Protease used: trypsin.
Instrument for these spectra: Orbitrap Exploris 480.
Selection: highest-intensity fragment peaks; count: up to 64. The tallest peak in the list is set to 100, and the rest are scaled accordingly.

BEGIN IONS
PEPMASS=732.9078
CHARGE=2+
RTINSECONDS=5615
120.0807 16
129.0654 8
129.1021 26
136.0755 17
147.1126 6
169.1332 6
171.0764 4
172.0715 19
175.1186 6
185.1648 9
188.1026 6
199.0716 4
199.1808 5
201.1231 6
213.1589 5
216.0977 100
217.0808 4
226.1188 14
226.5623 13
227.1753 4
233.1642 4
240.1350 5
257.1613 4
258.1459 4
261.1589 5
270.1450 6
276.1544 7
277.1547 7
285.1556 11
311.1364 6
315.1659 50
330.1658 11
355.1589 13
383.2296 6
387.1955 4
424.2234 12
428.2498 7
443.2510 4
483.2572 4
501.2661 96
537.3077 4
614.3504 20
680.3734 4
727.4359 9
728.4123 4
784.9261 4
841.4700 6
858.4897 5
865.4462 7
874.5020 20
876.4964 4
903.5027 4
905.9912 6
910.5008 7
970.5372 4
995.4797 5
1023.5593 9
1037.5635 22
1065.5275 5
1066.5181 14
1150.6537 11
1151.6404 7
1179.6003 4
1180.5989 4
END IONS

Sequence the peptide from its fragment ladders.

Precursor: m/z 732.9078; charge: 2+; neutral mass: 1463.801 Da.

The y series is read from the C-terminus and starts from water plus a proton (19.018):
y1 147.1126: +128.0948 = K
y2 276.1544: +129.0418 = E
y4 501.2661: +225.1117 = tentatively P + Q, order unknown
y5 614.3504: +113.0843 = L/I
y6 727.4359: +113.0855 = L/I
y7 874.5020: +147.0661 = F
y8 1037.5635: +163.0615 = Y
y9 1150.6537: +113.0902 = L/I
The whole peptide (MH+) lies 314.15 above the last y ion, matching tentatively K + W, or Q + W, order unknown

b ladder as read from the N-terminus, with a proton (1.007) as the base:
b2 216.0977: +215.0904 = tentatively N + T, or Q + S, order unknown
b3 315.1659: +99.0682 = V
b4 428.2498: +113.0839 = L/I

Together the steps give <215.0904>VLYFLL<225.1117>EK, with each open stretch written as its mass. Each L may be isoleucine.

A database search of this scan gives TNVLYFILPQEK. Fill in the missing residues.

- TN: calculated 215.091, observed 215.0904
- PQ: calculated 225.111, observed 225.1117
Calculated mass 1463.802 Da; observed 1463.801 Da.

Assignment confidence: 99%
Peak annotations:
147.11,y1
276.15,y2
501.27,y4
614.35,y5
727.44,y6
874.50,y7
1037.56,y8
1150.65,y9
216.10,b2
315.17,b3
428.25,b4
129.10,y1-H2O
258.15,y2-H2O
483.26,y4-H2O
199.07,b2-NH3
188.10,a2
185.16,VL-CO internal
199.18,IL-CO internal
213.16,VL internal
226.12,PQ internal
227.18,IL internal
233.16,FI-CO internal
261.16,FI internal
277.15,LY internal
311.14,YF internal
355.16,PQE internal
424.22,LYF internal
537.31,LYFI internal
120.08,immonium F
136.08,immonium Y